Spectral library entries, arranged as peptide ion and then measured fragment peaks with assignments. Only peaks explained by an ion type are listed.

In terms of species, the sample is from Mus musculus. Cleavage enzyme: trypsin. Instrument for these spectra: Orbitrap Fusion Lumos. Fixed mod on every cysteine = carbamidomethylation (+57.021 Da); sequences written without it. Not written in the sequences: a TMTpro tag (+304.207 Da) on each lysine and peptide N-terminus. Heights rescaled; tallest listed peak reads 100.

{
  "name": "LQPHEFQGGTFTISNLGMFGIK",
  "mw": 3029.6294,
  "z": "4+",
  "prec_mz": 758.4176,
  "mz_array": [101.071, 104.053, 120.081, 186.088, 189.070, 202.082, 228.135, 305.215, 390.741, 418.300, 451.322, 455.262, 528.795, 546.360, 564.407, 592.825, 621.430, 649.847, 691.365, 700.372, 764.901, 768.497, 773.905, 780.472, 815.425, 824.431, 871.967, 909.512, 915.484, 956.562, 1056.590],
  "intensity_array": [7, 15, 82, 8, 15, 9, 8, 11, 16, 16, 100, 31, 20, 48, 28, 40, 73, 34, 66, 50, 27, 36, 28, 16, 92, 25, 7, 16, 22, 16, 8],
  "ion": ["immonium Q", "immonium M", "immonium F", "QG internal", "GM internal", "SN internal", "NL internal", "whole tag", "b_4++", "b_1+", "y_1+", "b_5++", "b_6++", "b_2+", "y_2+", "b_7++", "y_3+", "b_9++", "b_10-H2O++", "b_10++", "b_11-H2O++", "y_4+", "b_11++", "b_4+", "b_12-H2O++", "b_12++", "b_13-H2O++", "b_5+", "b_14-H2O++", "y_6+", "b_6+"]
}
Assignment confidence: 99%

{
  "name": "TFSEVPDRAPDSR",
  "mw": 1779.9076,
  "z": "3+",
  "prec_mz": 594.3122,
  "mz_array": [112.088, 120.081, 158.094, 175.120, 245.126, 262.152, 351.190, 406.264, 440.227, 506.766, 545.268, 622.359, 640.359, 684.354, 741.416, 751.374, 760.397, 769.403, 799.383, 868.470, 896.433, 1358.642],
  "intensity_array": [4, 7, 6, 17, 8, 100, 7, 6, 10, 4, 7, 4, 6, 3, 6, 13, 11, 15, 4, 5, 18, 5],
  "ion": ["immonium R-NH3", "immonium F", "y_1-NH3+", "y_1+", "y_2-NH3+", "y_2+", "y_6++", "b_1+", "PDRA internal", "y_9++", "y_5+", "b_3-H2O+", "b_3+", "y_6-NH3+", "a_4+", "b_11-H2O++", "b_11++", "b_4+", "y_7-NH3+", "b_5+", "y_8-NH3+", "y_12-NH3+"]
}
Assignment confidence: 99%